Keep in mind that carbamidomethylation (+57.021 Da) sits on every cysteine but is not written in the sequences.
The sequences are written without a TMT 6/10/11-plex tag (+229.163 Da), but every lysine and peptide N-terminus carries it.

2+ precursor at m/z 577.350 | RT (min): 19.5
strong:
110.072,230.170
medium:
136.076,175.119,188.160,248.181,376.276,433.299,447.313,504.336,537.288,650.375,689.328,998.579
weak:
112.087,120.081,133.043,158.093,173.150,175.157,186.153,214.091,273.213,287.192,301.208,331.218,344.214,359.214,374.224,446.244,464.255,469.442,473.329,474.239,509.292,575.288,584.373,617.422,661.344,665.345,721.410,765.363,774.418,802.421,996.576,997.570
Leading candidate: GSYLAGK (prob. 99%)
Share of listed intensity explained: 45% | Bond coverage: 6 of 6 | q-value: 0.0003 | Organism: Danio rerio | Observed mass: 1152.685 Da
Fragment assignments: imm. Y = 136.08, whole tag = 230.17, b1 = 287.19, b2 = 374.22, y1 = 376.28, y2 = 433.30, y3 = 504.34, a3 = 509.29, b3 = 537.29, y4 = 617.42, b4 = 650.38, b5 = 721.41

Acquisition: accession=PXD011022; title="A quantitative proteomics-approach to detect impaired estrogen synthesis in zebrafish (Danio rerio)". Sample origin: Danio rerio. Experimental condition: material: testis; time: 21 days exposure. The proteins had been digested by trypsin. Spectra from Q Exactive.